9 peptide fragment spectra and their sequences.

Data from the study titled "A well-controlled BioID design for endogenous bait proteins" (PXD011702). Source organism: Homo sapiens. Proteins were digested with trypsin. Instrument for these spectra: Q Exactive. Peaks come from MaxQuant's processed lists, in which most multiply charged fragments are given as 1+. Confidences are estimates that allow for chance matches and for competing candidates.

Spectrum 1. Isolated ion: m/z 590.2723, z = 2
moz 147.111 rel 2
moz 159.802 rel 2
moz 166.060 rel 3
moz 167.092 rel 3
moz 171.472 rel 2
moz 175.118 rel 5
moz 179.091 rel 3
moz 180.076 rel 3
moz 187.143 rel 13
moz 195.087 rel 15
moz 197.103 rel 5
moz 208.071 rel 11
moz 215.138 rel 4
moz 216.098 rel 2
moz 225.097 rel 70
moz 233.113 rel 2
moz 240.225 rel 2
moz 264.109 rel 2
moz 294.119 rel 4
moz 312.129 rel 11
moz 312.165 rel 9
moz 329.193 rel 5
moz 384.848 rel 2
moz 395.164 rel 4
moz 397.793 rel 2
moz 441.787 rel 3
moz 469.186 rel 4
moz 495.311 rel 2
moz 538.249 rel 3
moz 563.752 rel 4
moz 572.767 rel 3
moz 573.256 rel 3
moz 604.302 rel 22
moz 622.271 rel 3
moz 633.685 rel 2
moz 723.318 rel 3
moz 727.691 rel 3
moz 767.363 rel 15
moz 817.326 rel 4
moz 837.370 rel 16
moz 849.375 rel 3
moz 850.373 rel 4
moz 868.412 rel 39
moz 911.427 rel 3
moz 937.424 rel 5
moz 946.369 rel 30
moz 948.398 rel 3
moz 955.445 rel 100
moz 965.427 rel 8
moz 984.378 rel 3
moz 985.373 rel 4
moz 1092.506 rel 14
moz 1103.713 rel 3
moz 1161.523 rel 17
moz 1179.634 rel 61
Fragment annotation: 175.118 y1, 329.193 y3, 604.302 y6, 767.363 y7, 868.412 y8, 955.445 y9, 1092.506 y10, 225.097 b2, 312.129 b3, 948.398 b9, 312.165 y3-NH3, 294.119 b3-H2O, 395.164 b4-H2O, 197.103 a2
Match: SHSTYSSTPGR
Est. probability: 0.99

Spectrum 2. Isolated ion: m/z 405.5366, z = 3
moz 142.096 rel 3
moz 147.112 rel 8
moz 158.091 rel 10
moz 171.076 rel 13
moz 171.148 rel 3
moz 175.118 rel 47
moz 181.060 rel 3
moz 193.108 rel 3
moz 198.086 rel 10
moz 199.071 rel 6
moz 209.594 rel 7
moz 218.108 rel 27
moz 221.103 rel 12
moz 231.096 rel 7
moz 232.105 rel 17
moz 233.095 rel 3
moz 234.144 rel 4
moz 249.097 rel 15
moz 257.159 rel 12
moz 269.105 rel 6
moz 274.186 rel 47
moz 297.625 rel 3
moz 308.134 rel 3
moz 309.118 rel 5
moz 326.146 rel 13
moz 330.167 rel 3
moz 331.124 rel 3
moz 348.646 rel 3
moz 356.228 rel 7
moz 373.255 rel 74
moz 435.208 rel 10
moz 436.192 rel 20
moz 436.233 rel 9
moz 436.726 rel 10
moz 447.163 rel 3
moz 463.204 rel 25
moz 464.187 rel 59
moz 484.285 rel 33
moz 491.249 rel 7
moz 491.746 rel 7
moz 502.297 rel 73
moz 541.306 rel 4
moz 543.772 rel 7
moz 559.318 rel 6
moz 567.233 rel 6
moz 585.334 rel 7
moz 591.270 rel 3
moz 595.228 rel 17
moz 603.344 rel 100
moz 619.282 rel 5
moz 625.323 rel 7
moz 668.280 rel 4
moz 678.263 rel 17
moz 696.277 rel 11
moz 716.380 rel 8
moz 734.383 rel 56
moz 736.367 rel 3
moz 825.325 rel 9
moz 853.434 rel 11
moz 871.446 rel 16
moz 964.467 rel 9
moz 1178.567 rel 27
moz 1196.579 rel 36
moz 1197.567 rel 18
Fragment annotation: 175.118 y1, 274.186 y2, 373.255 y3, 502.297 y4, 603.344 y5, 734.383 y6, 871.446 y7, 543.772 y9^2, 158.091 y1-NH3, 257.159 y2-NH3, 356.228 y3-NH3, 484.285 y4-H2O, 585.334 y5-H2O, 716.380 y6-H2O, 853.434 y7-H2O, 491.249 y8-H2O^2, 198.086 b2-H2O, 199.071 b2-NH3, 326.146 b3-H2O, 463.204 b4-H2O, 464.187 b4-NH3, 232.105 b4-H2O^2, 595.228 b5-NH3, 297.625 b5-H2O^2, 696.277 b6-NH3, 825.325 b7-NH3, 231.096 internal TE, 233.095 internal MT, 269.105 internal HM, 330.167 internal TEV, 491.746 y8-H2O^2 M+1
Match: QSQHMTEVVR
Est. probability: 0.99

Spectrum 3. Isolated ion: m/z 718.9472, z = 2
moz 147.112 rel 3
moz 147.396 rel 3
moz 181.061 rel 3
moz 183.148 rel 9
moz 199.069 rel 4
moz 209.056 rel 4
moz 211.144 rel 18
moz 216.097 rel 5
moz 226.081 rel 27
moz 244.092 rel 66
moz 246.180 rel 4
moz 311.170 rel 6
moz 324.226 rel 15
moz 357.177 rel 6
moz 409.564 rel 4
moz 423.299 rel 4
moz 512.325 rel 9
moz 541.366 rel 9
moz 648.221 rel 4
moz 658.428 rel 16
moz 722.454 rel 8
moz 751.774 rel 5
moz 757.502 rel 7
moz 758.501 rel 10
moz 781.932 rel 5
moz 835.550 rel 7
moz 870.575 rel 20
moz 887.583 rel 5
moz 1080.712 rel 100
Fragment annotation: 147.112 y1, 246.180 y2, 658.428 y5, 757.502 y6, 870.575 y7, 1080.712 y9, 244.092 b2, 357.177 b3, 226.081 b2-H2O, 216.097 a2, 183.148 internal LP-CO, 211.144 internal LP, 324.226 internal LPL, 512.325 internal LIVW, 722.454 internal PLIVWL
Match: ENLPLIVWLLVK
Est. probability: 0.99

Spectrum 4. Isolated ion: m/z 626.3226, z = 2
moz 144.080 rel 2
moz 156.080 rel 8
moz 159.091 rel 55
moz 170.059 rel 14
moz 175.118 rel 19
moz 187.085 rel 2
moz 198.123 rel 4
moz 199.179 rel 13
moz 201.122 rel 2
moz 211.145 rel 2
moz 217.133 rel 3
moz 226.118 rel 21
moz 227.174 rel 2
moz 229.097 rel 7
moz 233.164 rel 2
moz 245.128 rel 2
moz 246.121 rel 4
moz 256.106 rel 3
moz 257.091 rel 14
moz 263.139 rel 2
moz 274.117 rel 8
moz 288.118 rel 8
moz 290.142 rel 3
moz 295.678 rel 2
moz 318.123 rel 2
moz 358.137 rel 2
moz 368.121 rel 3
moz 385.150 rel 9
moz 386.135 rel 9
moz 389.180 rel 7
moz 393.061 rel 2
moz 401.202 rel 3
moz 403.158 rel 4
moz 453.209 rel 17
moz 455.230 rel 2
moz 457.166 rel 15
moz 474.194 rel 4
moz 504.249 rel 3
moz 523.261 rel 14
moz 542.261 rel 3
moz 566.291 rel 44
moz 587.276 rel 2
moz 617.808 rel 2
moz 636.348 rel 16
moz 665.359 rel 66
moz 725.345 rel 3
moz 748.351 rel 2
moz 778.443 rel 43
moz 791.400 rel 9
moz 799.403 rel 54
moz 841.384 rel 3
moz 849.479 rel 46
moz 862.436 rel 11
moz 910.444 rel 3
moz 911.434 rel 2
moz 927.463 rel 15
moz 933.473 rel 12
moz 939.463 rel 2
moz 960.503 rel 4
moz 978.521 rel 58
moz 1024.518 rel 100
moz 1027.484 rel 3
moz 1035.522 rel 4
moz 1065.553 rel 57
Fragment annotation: 175.118 y1, 290.142 y2, 453.209 y3, 566.291 y4, 665.359 y5, 778.443 y6, 849.479 y7, 978.521 y8, 1065.553 y9, 274.117 b2, 403.158 b3, 474.194 b4, 587.276 b5, 960.503 y8-H2O, 256.106 b2-H2O, 385.150 b3-H2O, 246.121 a2, 617.808 precursor-NH3^2, 288.118 internal SEA, 401.202 internal SEAL, 159.091 immonium W
Match: WSEALVLYDR
Est. probability: 0.99

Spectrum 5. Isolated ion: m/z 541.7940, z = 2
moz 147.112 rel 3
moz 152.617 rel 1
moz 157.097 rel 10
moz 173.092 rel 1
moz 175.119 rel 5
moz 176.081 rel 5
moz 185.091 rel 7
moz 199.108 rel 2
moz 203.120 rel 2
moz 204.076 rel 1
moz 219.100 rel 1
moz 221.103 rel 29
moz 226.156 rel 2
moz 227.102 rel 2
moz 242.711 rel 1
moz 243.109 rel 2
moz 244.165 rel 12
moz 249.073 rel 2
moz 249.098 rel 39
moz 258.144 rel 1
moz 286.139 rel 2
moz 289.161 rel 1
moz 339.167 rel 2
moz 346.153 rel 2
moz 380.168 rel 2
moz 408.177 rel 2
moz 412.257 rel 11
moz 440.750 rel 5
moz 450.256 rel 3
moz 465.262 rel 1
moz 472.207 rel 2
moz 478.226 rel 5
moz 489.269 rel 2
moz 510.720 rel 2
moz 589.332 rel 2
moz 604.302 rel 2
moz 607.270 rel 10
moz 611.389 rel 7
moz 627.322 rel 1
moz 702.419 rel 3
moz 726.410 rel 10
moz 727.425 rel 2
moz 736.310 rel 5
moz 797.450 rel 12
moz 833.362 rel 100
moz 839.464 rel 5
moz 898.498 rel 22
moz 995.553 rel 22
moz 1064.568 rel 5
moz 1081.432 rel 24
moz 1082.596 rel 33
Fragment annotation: 147.112 y1, 244.165 y2, 412.257 y4, 611.389 y6, 726.410 y7, 797.450 y8, 898.498 y9, 995.553 y10, 185.091 b2, 286.139 b3, 472.207 b5, 226.156 y2-H2O, 440.750 y9-H2O^2, 489.269 y10-H2O^2, 339.167 b4-H2O, 157.097 a2, 258.144 a3
Match: SPTADAKPAPK
Est. probability: 0.99

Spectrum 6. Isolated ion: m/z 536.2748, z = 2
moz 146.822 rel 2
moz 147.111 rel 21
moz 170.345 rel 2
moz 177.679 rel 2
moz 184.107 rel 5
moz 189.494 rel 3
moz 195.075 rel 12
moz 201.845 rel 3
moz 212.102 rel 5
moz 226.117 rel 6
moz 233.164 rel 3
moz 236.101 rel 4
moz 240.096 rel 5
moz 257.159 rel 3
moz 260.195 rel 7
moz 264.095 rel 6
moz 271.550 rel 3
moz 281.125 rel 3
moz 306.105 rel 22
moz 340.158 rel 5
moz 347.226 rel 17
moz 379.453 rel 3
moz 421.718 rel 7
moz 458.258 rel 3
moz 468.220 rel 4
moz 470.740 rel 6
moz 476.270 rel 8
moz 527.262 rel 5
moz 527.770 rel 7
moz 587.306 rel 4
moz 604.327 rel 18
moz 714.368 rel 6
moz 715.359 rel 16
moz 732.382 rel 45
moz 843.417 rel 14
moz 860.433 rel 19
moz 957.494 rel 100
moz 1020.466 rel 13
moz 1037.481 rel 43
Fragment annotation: 147.111 y1, 260.195 y2, 347.226 y3, 476.270 y4, 604.327 y5, 732.382 y6, 860.433 y7, 957.494 y8, 212.102 b2, 340.158 b3, 468.220 b4, 458.258 y4-H2O, 587.306 y5-NH3, 714.368 y6-H2O, 715.359 y6-NH3, 843.417 y7-NH3, 421.718 y7-H2O^2, 470.740 y8-NH3^2, 195.075 b2-NH3, 184.107 a2, 527.262 precursor-H2O^2, 226.117 internal PQ
Match: NPQQQESLK
Est. probability: 0.99

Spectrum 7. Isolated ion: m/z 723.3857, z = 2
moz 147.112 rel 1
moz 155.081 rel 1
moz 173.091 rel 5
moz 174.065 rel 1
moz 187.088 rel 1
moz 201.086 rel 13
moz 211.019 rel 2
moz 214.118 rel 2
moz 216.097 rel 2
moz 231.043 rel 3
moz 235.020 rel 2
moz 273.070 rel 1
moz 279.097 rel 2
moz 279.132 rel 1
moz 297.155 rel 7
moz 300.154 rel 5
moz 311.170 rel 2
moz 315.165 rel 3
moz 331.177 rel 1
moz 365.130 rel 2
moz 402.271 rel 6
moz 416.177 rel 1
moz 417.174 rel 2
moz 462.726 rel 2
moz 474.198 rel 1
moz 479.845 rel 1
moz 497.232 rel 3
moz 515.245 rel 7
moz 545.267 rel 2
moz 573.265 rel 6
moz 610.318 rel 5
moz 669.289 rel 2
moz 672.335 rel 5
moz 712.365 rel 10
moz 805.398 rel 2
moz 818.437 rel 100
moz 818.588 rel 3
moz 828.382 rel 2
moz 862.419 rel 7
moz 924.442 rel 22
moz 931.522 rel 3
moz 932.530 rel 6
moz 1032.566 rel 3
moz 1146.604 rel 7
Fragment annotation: 147.112 y1, 402.271 y4, 818.437 y8, 931.522 y9, 1032.566 y10, 1146.604 y11, 201.086 b2, 300.154 b3, 515.245 b5, 497.232 b5-H2O, 610.318 b6-H2O, 173.091 a2, 155.081 internal PG, 214.118 internal VN, 216.097 internal NT, 297.155 internal VNT-H2O, 315.165 internal VNT, 417.174 internal PGFD, 474.198 internal PGFDG, 573.265 internal PGFDGV
Match: AEVNTIPGFDGVVK
Est. probability: 0.99

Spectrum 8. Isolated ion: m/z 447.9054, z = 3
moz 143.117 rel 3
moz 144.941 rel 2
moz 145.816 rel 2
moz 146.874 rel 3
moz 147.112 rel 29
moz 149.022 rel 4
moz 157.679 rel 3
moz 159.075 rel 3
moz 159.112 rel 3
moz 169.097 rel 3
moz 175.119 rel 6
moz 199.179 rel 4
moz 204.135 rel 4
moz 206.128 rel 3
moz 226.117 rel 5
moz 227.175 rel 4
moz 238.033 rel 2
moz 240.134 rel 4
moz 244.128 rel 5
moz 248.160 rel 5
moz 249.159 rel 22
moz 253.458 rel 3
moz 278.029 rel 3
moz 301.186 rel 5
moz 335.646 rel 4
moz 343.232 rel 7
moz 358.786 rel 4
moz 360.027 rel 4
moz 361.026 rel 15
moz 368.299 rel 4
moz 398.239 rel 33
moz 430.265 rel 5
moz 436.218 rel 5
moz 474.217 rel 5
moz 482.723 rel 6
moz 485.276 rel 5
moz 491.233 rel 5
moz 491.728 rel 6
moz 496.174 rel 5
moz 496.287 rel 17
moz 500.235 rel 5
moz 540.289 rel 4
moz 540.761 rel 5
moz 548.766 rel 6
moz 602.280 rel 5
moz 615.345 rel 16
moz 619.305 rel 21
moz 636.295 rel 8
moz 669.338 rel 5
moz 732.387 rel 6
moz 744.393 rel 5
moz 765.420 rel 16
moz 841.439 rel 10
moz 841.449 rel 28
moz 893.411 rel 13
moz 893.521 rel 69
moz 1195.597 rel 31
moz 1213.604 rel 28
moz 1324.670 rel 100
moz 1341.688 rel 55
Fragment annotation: 147.112 y1, 343.232 y3, 430.265 y4, 615.345 y6, 744.393 y7, 841.439 y8, 485.276 y9^2, 1213.604 y11, 500.235 b9^2, 548.766 b10^2, 1195.597 b11, 240.134 b2-H2O, 491.233 b9-H2O^2, 491.728 b9-NH3^2
Match: KEDKPEGQSPVK
Est. probability: 0.99

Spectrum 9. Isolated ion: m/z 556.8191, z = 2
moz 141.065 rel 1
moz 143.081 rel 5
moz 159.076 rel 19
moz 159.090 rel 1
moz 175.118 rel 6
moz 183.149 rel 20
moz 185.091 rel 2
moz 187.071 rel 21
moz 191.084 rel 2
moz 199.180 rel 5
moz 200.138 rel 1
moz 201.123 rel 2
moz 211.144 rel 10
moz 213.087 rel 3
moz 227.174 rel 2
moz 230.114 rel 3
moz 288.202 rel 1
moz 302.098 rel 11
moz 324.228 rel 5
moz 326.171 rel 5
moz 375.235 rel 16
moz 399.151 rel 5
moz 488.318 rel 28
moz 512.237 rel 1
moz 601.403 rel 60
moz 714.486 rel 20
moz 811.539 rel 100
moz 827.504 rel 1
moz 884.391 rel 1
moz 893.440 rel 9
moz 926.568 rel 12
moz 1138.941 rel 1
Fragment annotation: 175.118 y1, 288.202 y2, 375.235 y3, 488.318 y4, 601.403 y5, 714.486 y6, 811.539 y7, 926.568 y8, 187.071 b2, 302.098 b3, 399.151 b4, 512.237 b5, 159.076 a2, 183.149 internal PI-CO, 185.091 internal DP-CO, 199.180 internal IL-CO, 201.123 internal IS, 211.144 internal PI, 213.087 internal DP, 227.174 internal IL, 324.228 internal PIL, 326.171 internal DPI
Match: DADPILISLR
Est. probability: 0.99